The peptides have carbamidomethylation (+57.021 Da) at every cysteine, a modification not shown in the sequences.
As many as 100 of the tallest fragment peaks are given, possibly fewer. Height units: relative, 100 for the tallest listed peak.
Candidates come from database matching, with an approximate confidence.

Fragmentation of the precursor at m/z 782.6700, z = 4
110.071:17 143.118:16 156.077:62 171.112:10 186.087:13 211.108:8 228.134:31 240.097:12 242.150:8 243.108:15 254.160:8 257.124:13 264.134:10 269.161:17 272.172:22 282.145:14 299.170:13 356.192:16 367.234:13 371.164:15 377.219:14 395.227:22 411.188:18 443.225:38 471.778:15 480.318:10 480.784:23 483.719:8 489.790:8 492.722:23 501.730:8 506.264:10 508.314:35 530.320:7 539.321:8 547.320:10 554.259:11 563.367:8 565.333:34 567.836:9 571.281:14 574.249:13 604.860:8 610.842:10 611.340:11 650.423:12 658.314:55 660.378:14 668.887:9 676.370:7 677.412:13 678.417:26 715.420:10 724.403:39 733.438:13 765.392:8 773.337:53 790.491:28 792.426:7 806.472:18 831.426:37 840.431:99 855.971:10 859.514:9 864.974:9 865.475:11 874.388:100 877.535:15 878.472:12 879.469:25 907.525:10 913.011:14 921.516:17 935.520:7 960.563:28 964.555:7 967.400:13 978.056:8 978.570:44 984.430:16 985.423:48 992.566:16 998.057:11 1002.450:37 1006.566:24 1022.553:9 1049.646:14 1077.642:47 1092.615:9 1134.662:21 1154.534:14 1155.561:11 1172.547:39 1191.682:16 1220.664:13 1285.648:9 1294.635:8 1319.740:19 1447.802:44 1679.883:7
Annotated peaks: 110.071 Imm-H, 143.118 internal IG-28, 156.077 y1, 171.112 internal IG, 186.087 internal GQ, 211.108 b2-17, 228.134 b2, 242.150 internal IQ, 243.108 internal GGQ, 254.160 internal PR, 257.124 internal QQ, 264.134 internal PPS-18, 269.161 y2, 282.145 internal PPS, 299.170 internal GIQ, 356.192 y3, 371.164 internal GGQQ, 395.227 internal PPSL, 443.225 y4, 480.784 b9-18^2, 489.790 b9^2, 492.722 y9-18^2, 501.730 y9^2, 508.314 internal PPSLI, 530.320 b10-18^2, 539.321 b10^2, 554.259 y5-17, 563.367 internal PRPVL, 565.333 internal PPSLIG, 567.836 b11^2, 571.281 y5, 658.314 y6, 660.378 b13^2, 677.412 b6, 678.417 b6 13C, 724.403 b14^2, 773.337 y7, 790.491 b7, 831.426 y16-18^2, 840.431 y16^2, 855.971 b17-18^2, 859.514 b8-18, 864.974 b17^2, 865.475 b17^2 13C, 874.388 y8, 877.535 b8, 913.011 b18-17^2, 921.516 b18^2, 960.563 b9-18, 978.056 b19^2, 978.570 b9, 984.430 y9-18, 985.423 y9-17, 998.057 b20-17^2, 1002.450 y9, 1006.566 b20^2, 1049.646 a10, 1077.642 b10, 1134.662 b11, 1154.534 y11-18, 1172.547 y11, 1191.682 b12, 1285.648 y12, 1319.740 b13, 1447.802 b14
Best hit: LNPRPVLSTVGGQQPPSLIGIQTDSQSSLH isolated at M+1 (confidence 90%)
Elemental formula: C135H224N40O45
Theoretical neutral mass: 3125.6469 Da
Share of listed intensity explained: 79%
Cleavages seen: 23 of 29
From protein: REST corepressor 3 (RCOR3, Q9P2K3)
Order not shown by the fragments: L1-N2, P3-V6, P15-S17

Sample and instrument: This one is from Homo sapiens. Fragmentation method: HCD.